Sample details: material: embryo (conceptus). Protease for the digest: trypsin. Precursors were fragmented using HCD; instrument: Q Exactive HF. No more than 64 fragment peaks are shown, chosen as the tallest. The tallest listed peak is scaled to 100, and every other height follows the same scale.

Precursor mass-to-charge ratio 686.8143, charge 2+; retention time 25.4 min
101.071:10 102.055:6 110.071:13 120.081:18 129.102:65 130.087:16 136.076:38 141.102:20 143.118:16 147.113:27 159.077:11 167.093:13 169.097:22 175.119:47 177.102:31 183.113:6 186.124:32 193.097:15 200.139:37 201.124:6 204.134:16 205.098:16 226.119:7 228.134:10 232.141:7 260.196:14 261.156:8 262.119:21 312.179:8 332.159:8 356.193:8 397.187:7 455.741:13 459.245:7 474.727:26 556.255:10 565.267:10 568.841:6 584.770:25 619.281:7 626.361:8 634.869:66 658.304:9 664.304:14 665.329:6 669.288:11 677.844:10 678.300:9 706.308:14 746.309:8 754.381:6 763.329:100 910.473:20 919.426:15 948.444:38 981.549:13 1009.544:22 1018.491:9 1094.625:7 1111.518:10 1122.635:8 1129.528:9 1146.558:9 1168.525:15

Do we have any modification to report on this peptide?
Yes - carbamidomethylation on K5 and carbamidomethylation on C8.

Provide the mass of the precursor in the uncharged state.
1371.614 Da, where the mass equals 2 times (m/z − 1.00728).

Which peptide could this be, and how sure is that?
GFGYK(+57.02)GSC(+57.02)FHR [90%]

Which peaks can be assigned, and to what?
{"imm. H": 110.071, "imm. F": 120.081, "imm. Y": 136.076, "y1": 175.119, "a2": 177.102, "b2": 205.098, "b3": 262.119, "y2": 312.179, "y3": 459.245, "y7^2": 474.727, "y8^2": 556.255, "y9^2": 584.770, "y4": 619.281, "y10^2": 658.304, "parent-NH3^2": 678.300, "y5": 706.308, "y6-NH3": 746.309, "y6": 763.329, "y7": 948.444, "y8": 1111.518, "y9": 1168.525}

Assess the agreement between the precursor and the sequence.
Compared with the calculated m/z (686.8144), the error amounts to -0.1 ppm.

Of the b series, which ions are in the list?
b2 and b3.

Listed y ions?
y1, y2, y3, y4, y5, y6, y7, y8, y9 and y10.

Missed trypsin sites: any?
None.